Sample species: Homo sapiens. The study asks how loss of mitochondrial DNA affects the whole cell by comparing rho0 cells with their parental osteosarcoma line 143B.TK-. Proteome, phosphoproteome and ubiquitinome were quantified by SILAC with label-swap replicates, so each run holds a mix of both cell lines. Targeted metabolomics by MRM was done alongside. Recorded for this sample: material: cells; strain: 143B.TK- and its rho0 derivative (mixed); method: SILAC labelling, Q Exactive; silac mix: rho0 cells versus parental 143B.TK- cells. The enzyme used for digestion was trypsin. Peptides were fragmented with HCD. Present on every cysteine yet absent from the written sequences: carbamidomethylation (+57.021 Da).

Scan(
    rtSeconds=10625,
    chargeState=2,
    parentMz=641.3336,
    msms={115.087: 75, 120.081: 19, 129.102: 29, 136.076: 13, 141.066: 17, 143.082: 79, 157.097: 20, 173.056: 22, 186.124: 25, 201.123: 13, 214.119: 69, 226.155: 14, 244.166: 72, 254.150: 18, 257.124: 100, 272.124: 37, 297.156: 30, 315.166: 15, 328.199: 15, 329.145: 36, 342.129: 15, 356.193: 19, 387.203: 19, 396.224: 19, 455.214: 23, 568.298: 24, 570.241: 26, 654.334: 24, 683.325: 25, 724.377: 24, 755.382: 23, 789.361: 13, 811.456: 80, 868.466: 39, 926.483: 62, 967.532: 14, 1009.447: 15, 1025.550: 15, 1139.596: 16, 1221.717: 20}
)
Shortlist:
1. [Carbamyl]-VNVDPEDLIPK [fairly high]
Chemical formula: C56H92N14O20 | Calculated monoisotopic mass: 1280.6612 Da | Error: -6.7 ppm | Explained intensity: 62% | Protein: Ribosome biogenesis protein BOP1 (BOP1, Q14137) | Organism: Homo sapiens | Observed mass: 1280.653 Da | Order taken from the database: P5-I9, P10-K11
Assignments: 115.087 a1, 129.102 y1-H2O, 143.082 b1, 186.124 internal-NV-CO, 214.119 internal-NV, 226.155 y2-H2O, 244.166 y2, 257.124 b2, 328.199 a3, 329.145 internal-NVD, 342.129 internal-DPE, 356.193 b3, 455.214 internal-PEDL, 568.298 internal-PEDLI, 811.456 y7, 926.483 y8, 1025.550 y9, 1139.596 y10